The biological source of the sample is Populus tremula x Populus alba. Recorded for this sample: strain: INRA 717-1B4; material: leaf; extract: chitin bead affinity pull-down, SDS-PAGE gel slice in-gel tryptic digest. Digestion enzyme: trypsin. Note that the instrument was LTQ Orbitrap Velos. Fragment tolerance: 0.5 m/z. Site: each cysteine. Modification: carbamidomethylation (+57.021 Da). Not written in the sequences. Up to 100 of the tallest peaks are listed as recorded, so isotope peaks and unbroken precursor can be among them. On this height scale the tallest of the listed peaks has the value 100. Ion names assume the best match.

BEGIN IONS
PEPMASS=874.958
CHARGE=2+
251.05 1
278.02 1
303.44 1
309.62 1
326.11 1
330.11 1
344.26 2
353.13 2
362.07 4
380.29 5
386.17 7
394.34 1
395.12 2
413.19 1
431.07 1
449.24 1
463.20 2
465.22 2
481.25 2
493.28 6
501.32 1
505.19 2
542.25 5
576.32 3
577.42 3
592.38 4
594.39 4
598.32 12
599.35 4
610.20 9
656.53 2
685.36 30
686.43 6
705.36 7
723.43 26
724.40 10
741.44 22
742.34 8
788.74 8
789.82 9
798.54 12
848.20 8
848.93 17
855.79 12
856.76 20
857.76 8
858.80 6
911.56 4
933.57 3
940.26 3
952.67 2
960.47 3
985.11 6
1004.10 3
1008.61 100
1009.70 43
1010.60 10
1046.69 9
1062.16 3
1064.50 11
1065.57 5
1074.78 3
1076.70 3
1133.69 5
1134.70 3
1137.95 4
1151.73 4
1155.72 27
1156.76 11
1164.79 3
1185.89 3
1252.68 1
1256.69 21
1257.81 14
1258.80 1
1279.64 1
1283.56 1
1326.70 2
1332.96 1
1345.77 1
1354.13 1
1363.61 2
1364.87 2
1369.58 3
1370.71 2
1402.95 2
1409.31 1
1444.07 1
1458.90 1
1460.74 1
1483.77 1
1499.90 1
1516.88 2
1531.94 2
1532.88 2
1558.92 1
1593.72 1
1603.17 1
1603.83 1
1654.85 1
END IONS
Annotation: {"386.17": "y4", "501.32": "y5 +D", "598.32": "y6 +P", "685.36": "y7 +S", "798.54": "y8 +L", "911.56": "y9 +I", "1008.61": "y10 +P", "1155.72": "y11 +F", "1256.69": "y12 +T", "380.29": "b3 +YSE", "493.28": "b4 +I", "594.39": "b5 +T", "741.44": "b6 +F", "1064.50": "b9 +PIL", "1151.73": "b10 +S", "1460.74": "b13 +PDP", "362.07": "b3-H2O", "576.32": "b5-H2O", "723.43": "b6-H2O", "933.57": "b8-H2O", "1046.69": "b9-H2O", "1133.69": "b10-H2O", "465.22": "a4", "599.35": "y6+i", "686.43": "y7+i", "724.40": "b6-H2O+i", "742.34": "b6+i", "1009.70": "y10+i", "1065.57": "b9+i", "1134.70": "b10-H2O+i", "1156.76": "y11+i", "1257.81": "y12+i"}
Top hit: YSEITFPILSPDPAAK
Conf.: secure, 99%
PTMs: none; Molecular formula: C82H125N17O25; Calculated monoisotopic mass: 1747.9033 Da; Share of listed intensity explained: 66%; Bonds covered: 11 of 15; Order taken from the database: Y1-E3, A14-K16